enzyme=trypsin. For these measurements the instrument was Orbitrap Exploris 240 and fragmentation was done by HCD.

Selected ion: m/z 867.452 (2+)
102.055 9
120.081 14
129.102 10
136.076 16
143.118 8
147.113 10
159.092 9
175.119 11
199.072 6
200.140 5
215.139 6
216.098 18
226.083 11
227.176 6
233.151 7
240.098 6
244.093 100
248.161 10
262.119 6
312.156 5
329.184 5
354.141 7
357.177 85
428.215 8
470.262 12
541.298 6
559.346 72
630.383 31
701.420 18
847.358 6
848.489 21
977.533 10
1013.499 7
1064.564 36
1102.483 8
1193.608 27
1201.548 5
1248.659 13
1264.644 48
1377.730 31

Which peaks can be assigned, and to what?
147.113: y1, 248.161: y2, 559.346: y5, 630.383: y6, 701.420: y7, 848.489: y8, 977.533: y9, 1064.564: y10, 1193.608: y11, 1264.644: y12, 1377.730: y13, 244.093: b2, 357.177: b3, 470.262: b4, 541.298: b5, 129.102: y1-H2O, 226.083: b2-H2O, 216.098: a2, 329.184: a3, 215.139: int TI, 227.176: int IL, 102.055: imm. E, 120.081: imm. F

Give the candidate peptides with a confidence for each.
NEILAESEFAAPTITK, probability 99%

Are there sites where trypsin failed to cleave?
Zero.

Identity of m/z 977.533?
m/z 977.533: y9, the last 9 residues (EFAAPTITK), charge 1+.